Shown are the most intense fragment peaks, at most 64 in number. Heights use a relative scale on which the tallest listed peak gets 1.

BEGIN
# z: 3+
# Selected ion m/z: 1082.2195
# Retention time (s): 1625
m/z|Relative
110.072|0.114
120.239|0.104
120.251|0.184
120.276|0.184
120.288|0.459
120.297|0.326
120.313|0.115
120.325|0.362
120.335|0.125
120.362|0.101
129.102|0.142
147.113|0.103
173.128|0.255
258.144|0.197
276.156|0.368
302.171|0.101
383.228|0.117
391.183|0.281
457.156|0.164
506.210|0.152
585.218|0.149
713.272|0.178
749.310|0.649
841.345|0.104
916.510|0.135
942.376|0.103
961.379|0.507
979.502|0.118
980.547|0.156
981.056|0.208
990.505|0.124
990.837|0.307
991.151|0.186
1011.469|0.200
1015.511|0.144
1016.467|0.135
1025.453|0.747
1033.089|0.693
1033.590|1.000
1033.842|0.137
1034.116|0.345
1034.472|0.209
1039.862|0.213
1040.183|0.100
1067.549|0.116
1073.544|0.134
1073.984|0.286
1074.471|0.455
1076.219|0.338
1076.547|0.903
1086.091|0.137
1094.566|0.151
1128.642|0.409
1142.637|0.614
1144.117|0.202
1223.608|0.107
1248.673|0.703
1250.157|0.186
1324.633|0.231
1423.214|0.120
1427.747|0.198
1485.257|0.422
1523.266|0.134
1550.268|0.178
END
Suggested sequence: TVTVVFQRYPAGVKERQPNIPDGWDDEK
Estimated confidence: probable
PTMs: none; Chemical formula: C145H222N40O45; Calculated monoisotopic mass: 3243.6313 Da; Precursor error: +1.7 ppm; Intensity explained: 40%; Backbone bonds with an ion: 11 of 27; Source protein: exo-alpha-sialidase (Amuc_0625, B2UPI5); Protein's organism: Akkermansia muciniphila; Precursor neutral mass: 3243.637 Da
Assigned peaks: y1-H2O 129.102; y1 147.113; a2 173.128; y2-H2O 258.144; y2 276.156; b3 302.171; b4-H2O 383.228; y3 391.183; y4 506.210; y6 749.310; b16^2 916.510; b17^2 980.547; b17^2 iso1 981.056; y26^3 1015.511; y9 1074.471; p-H2O^3 1076.219; p-NH3^3 1076.547; b19^2 1086.091; b20^2 1142.637; b22^2 1248.673; b25^2 1427.747; b26^2 1485.257

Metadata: Sample from Akkermansia muciniphila ATCC BAA-835. Cleaved with trypsin. Acquired on Orbitrap Exploris 480 with HCD.